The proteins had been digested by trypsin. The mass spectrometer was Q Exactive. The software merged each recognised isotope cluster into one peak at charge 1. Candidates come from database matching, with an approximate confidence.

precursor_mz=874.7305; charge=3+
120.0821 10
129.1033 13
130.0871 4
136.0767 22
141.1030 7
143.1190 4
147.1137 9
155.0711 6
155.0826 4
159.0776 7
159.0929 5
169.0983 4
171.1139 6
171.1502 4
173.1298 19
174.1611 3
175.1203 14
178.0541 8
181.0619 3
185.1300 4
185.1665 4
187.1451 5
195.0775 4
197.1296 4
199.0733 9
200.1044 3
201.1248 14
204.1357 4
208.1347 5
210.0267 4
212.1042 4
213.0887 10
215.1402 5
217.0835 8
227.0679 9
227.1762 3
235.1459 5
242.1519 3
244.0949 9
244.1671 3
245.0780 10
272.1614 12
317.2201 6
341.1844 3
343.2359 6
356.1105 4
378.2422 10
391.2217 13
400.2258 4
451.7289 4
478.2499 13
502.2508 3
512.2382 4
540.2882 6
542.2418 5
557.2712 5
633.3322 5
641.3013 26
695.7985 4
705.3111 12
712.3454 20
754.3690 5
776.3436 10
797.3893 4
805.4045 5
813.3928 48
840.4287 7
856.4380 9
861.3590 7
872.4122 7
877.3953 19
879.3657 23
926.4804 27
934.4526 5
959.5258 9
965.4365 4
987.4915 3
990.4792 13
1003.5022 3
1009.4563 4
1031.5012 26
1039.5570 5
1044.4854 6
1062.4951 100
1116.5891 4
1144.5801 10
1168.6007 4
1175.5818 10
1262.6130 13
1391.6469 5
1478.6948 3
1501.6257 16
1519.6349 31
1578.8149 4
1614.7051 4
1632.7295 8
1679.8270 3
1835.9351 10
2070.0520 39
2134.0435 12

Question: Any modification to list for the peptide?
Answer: Yes, the peptide is modified: oxidation on M21.

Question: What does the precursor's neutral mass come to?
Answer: From (m/z − 1.00728) × 3 we get 2621.170 Da.

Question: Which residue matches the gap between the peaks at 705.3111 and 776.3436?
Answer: A gap of 71.0325 fits alanine (A), residue mass 71.0371.

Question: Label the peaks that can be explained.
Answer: 136.08 (immonium Y), 175.12 (y1+), 217.08 (a2+), 227.07 (b2-H2O+), 245.08 (b2+), 356.11 (b3-H2O+), 391.22 (int. PHR), 512.24 (int. PPTSE), 542.24 (y4+), 695.80 (b12++), 705.31 (y5+), 712.35 (y6-CH4SO+), 776.34 (y6+), 813.39 (y7-CH4SO+), 861.36 (b7-H2O+), 872.41 (y15++), 877.40 (y7+), 879.37 (b7+), 926.48 (y8-CH4SO+), 990.48 (y8+), 1039.56 (y9-CH4SO+), 1168.60 (y10-CH4SO+), 1501.63 (b13-H2O+), 1519.63 (b13+), 1614.71 (b14-H2O+), 1632.73 (b14+), 1679.83 (y15-CH4SO+), 1835.94 (y16-CH4SO+), 2070.05 (y18-CH4SO+), 2134.04 (y18+)

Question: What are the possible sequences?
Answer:
- EDEDPHRPPTSEELLTAYGYM[Oxidation]R 0.99

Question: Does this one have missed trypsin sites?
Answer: No site was missed.